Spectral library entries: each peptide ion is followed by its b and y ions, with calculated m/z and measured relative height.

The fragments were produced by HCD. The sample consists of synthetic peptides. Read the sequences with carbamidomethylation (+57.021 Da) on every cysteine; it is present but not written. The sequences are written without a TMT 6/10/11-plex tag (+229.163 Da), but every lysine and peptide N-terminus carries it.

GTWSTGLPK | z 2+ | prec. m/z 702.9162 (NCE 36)
473.33 = 100 "y2"
932.50 = 53 "b7"
819.42 = 34 "b6"
388.24 = 19 "b2"
643.43 = 17 "y4"
831.51 = 17 "y6"
574.32 = 15 "b3"
661.35 = 15 "b4"
744.48 = 14 "y5"
762.40 = 13 "b5"
376.28 = 9 "y1"
287.19 = 8 "b1"
1017.59 = 8 "y7"
586.41 = 7 "y3"
1118.64 = 3 "y8"

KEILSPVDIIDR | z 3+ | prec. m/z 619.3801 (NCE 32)
670.91 = 100 "b8++"
175.12 = 42 "y1"
515.34 = 42 "b5++"
516.31 = 40 "y4"
841.51 = 40 "b11++"
415.28 = 36 "b3++"
471.82 = 36 "b4++"
358.74 = 32 "b2++"
727.46 = 25 "b9++"
827.46 = 22 "y7"
914.49 = 18 "y8"
1027.58 = 15 "y9"
631.34 = 7 "y5"
1140.66 = 7 "y10"
414.23 = 6 "y7++"
294.22 = 5 "b1++"
784.00 = 5 "b10++"
1029.67 = 5 "b5"
730.41 = 4 "y6"
942.64 = 4 "b4"
1269.70 = 3 "y11"
290.15 = 2 "y2"
403.23 = 2 "y3"
457.75 = 2 "y8++"
563.87 = 2 "b6++"
587.43 = 2 "b1"
716.47 = 2 "b2"
829.55 = 2 "b3"

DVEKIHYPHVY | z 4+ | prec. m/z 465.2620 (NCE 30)
526.63 = 100 "b9+++"
465.79 = 77 "b4++"
522.33 = 62 "b5++"
590.86 = 59 "b6++"
672.39 = 56 "b7++"
394.24 = 29 "b6+++"
448.60 = 26 "b7+++"
182.08 = 21 "y1"
480.95 = 14 "b8+++"
281.15 = 13 "y2"
515.26 = 13 "y4"
418.21 = 7 "y3"
345.20 = 5 "b1"
444.27 = 5 "b2"
559.66 = 5 "b10+++"
678.32 = 4 "y5"
408.20 = 3 "y6++"
573.31 = 3 "b3"
815.38 = 3 "y6"
505.28 = 2 "y10+++"
429.25 = 1 "y8+++"
720.92 = 1 "b8++"
789.45 = 1 "b9++"

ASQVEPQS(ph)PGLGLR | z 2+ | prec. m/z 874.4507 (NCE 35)
612.38 = 100 "y6"
744.41 = 84 "b5"
516.30 = 41 "b3"
615.37 = 39 "b4"
175.12 = 38 "y1"
301.21 = 26 "b1"
388.24 = 20 "b2"
288.20 = 6 "y2"
969.52 = 6 "b7"
841.46 = 5 "b6"
515.33 = 4 "y5"
1004.49 = 4 "y9"

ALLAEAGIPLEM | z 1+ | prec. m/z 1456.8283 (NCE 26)
968.60 = 100 "b8"
855.51 = 34 "b7"
798.49 = 15 "b6"
727.46 = 13 "b5"
598.41 = 7 "b4"
527.38 = 6 "b3"
489.24 = 5 "y4"
414.29 = 3 "b2"
1178.73 = 3 "b10"
1307.78 = 3 "b11"
301.21 = 1 "b1"

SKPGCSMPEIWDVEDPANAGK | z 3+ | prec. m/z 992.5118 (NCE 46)
538.30 = 100 "b6++"
433.30 = 72 "y2"
786.47 = 55 "y6"
494.79 = 54 "b5++"
674.46 = 50 "b2"
603.82 = 49 "b7++"
504.33 = 46 "y3"
376.28 = 42 "y1"
618.38 = 32 "y4"
317.20 = 25 "b1"
716.87 = 23 "b9++"
689.41 = 19 "y5"
337.73 = 17 "b2++"
1075.60 = 14 "b6"
414.77 = 11 "b4++"
988.57 = 9 "b5"
1206.64 = 7 "b7"
828.53 = 6 "b4"
386.26 = 5 "b3++"
901.49 = 5 "y7"
652.35 = 4 "b8++"
973.50 = 4 "b13++"
771.51 = 2 "b3"
773.41 = 2 "b10++"
1030.54 = 2 "y8"
1432.73 = 2 "b9"